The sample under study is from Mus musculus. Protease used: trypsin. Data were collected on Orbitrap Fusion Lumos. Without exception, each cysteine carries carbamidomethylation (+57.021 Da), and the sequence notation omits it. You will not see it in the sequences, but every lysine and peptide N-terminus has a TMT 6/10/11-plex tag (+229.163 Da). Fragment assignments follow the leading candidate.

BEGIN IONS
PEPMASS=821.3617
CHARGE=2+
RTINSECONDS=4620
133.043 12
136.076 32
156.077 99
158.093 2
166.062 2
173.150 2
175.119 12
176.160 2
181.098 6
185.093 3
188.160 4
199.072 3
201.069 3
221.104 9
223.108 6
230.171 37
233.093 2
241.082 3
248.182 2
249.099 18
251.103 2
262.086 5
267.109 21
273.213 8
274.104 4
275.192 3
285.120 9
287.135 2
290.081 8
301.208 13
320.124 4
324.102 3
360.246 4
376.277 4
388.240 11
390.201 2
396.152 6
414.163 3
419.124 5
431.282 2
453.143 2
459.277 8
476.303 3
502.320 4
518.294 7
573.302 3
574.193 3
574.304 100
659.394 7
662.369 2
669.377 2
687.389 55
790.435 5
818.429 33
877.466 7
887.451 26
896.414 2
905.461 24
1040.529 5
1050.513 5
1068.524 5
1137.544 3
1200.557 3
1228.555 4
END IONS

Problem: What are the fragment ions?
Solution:
133.043: imm C(cam)
136.076: imm Y
156.077: y1
223.108: int. SY-CO
230.171: tag ion
233.093: int. SY-H2O
251.103: int. SY
262.086: int. CE-CO
267.109: y2-H2O
273.213: a1
274.104: int. SAD
285.120: y2
290.081: int. CE
301.208: b1
324.102: int. YC
360.246: a2
388.240: b2
396.152: y3-H2O
414.163: y3
419.124: int. CEE
431.282: a3
453.143: int. YCE
459.277: b3
574.193: y4
574.304: b4
659.394: a5
669.377: b5-H2O
687.389: b5
790.435: a6
818.429: b6
877.466: a7
887.451: b7-H2O
905.461: b7
1040.529: a8
1050.513: b8-H2O
1068.524: b8
1200.557: a9
1228.555: b9

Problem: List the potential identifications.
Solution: ASADLMSYCEEH, probability 99%

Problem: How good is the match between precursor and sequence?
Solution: The theoretical m/z is 821.3580, which gives an error of +4.6 ppm.